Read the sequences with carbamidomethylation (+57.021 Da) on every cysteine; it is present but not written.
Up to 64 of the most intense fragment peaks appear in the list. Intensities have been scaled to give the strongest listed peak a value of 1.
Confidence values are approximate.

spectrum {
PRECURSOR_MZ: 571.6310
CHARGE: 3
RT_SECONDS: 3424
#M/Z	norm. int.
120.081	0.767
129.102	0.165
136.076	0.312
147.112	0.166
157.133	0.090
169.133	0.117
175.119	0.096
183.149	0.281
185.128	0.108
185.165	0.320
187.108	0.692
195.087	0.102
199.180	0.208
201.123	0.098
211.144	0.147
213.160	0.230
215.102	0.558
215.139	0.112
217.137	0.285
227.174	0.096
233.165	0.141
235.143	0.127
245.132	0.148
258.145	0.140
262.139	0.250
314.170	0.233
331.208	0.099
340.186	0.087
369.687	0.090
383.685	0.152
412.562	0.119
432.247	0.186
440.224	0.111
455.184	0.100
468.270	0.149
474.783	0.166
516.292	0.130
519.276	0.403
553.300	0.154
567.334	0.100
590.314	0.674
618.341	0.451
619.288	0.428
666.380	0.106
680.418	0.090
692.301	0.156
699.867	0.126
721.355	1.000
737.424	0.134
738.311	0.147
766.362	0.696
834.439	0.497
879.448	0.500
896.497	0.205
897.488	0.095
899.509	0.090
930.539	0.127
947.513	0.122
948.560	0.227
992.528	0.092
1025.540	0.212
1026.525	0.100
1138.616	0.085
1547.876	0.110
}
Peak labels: 120.08: imm. F, 129.10: y1-H2O, 147.11: y1, 195.09: b2, 199.18: internal-LI-CO, 217.14: internal-IM-CO, 227.17: internal-LI, 245.13: internal-IM, 258.15: internal-SGL, 262.14: y2, 383.69: b8++, 432.25: y4, 440.22: b9++, 519.28: y5, 590.31: y6, 619.29: b7, 721.36: y7, 766.36: b8, 834.44: y8, 879.45: b9, 947.51: y9, 992.53: b10
Best hit: GHQGPAAFLIMASGLDK [0.99]
Formula: C76H121N21O22S; Theoretical neutral mass: 1711.8716 Da; Mass error: -0.2 ppm; Matched intensity: 50%; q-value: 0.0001; Residues the ladder does not order: G1-H2, Q3-A7, G14-L15
Probable co-eluting peptide: DVVYPLESELVHGVR (3+, m/z 571.31): 175.12: y1, 215.10: b2, 314.17: b3, 331.21: y3, 468.27: y4, 567.33: y5, 680.42: y6, 896.50: y8, 1025.54: y9, 1138.62: y10

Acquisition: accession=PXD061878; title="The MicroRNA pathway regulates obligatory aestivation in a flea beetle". Derived from Psylliodes chrysocephalus. Experimental condition: material: whole body, adult females (pool of 4). The sample was digested using trypsin. Fragmentation was carried out by HCD, with Q Exactive as the instrument.